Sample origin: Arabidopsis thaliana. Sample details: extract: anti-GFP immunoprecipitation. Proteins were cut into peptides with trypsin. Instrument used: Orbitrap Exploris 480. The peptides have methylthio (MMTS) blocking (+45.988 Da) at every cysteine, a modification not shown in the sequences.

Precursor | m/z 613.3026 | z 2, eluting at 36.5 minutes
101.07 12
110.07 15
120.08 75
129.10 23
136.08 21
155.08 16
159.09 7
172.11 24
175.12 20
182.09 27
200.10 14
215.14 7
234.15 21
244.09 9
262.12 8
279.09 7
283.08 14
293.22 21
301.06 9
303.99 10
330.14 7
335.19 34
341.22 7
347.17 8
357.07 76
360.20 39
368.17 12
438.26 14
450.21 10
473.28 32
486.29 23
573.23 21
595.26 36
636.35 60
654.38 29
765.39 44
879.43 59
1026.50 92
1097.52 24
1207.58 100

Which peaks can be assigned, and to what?
175.12	y1
360.20	y3
473.28	y4
636.35	y5
765.39	y6
879.43	y7
1026.50	y8
200.10	b2
347.17	b3
182.09	b2-18
330.14	b3-17
573.23	b5-17
101.07	a1
172.11	a2
244.09	int. NE
262.12	int. FN
120.08	imm. F
136.08	imm. Y

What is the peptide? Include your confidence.
* QAFNEYLGQR (0.99)

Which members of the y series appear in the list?
y1, y3, y4, y5, y6, y7 and y8.